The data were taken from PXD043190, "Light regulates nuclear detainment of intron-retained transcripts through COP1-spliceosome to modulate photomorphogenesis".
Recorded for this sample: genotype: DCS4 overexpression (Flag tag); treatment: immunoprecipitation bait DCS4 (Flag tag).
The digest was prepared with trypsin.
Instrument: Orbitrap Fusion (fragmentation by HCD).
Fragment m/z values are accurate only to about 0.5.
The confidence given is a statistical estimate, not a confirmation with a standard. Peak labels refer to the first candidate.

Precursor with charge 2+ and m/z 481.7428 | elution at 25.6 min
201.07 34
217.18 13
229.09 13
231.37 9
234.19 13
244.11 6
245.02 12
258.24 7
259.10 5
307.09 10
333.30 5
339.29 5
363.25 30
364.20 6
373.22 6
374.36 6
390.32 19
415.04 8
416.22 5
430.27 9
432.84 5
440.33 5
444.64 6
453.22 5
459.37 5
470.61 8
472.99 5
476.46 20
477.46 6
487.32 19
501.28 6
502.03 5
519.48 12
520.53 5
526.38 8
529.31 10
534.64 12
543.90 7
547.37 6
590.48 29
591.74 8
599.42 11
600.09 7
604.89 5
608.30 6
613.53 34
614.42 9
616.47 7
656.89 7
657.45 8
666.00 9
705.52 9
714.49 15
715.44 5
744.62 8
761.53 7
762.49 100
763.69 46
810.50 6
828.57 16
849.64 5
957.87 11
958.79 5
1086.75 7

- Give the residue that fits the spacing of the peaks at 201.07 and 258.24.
  The separation is 57.17, consistent with glycine (G) at residue mass 57.02.

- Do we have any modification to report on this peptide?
  No.

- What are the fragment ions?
  762.49 y8+ | 201.07 b2+ | 590.48 y6+ | 390.32 y4+ | 217.18 y2-NH3+ | 234.19 y2+ | 519.48 y5+ | 705.52 y7+ | 258.24 b3+ | 501.28 y5-H2O+ | 333.30 y3+ | 520.53 y5+ isotope | 472.99 p-H2O++

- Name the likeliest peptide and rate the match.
  SLGDAEGVSK (confidence 0.99)